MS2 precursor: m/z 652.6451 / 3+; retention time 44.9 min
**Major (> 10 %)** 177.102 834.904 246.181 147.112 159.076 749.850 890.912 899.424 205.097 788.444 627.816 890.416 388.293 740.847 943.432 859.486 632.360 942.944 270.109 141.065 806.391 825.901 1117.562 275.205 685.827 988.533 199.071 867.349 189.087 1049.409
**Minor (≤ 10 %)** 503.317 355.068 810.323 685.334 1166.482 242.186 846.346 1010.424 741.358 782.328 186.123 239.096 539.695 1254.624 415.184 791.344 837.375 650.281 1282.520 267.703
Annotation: {"141.07": "b2-H2O+", "147.11": "y1+", "159.08": "b2+", "242.19": "int(LK)", "270.11": "b3-H2O+", "275.21": "y2+", "388.29": "y3+", "503.32": "y4+", "627.82": "y11++", "632.36": "y5+", "685.33": "y12++", "740.85": "y13-H2O++", "749.85": "y13++", "788.44": "y7+", "806.39": "y14++", "825.90": "y15-H2O++", "834.90": "y15++", "859.49": "y8+", "890.42": "y16-H2O++", "890.91": "y16-NH3++", "899.42": "y16++", "942.94": "y17++", "988.53": "y9+", "1117.56": "y10+", "1254.62": "y11+"}
Peptide: ASEGIEDHEEAGVEDLKK
Probability correct: 99%
PTMs: none | Calculated mass: 1954.9120 Da | Precursor mass error: +0.8 ppm | Matched intensity: 59% | Bonds covered: 16 of 17 | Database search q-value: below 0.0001 | From protein: N-acetylmuramic acid 6-phosphate etherase (murQ, A0ABN3ZH25) | Protein positions: 113-130 | Organism: Bacillus atrophaeus | Stretches of unproven order: G12-V13

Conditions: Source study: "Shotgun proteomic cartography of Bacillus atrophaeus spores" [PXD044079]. Origin (species): Bacillus atrophaeus ATCC 9372. Sample conditions: strain: ATCC 9372; material: spores; extract: SDS-PAGE single band, trypsin digest. Digestion enzyme: trypsin. The instrument was Q Exactive HF.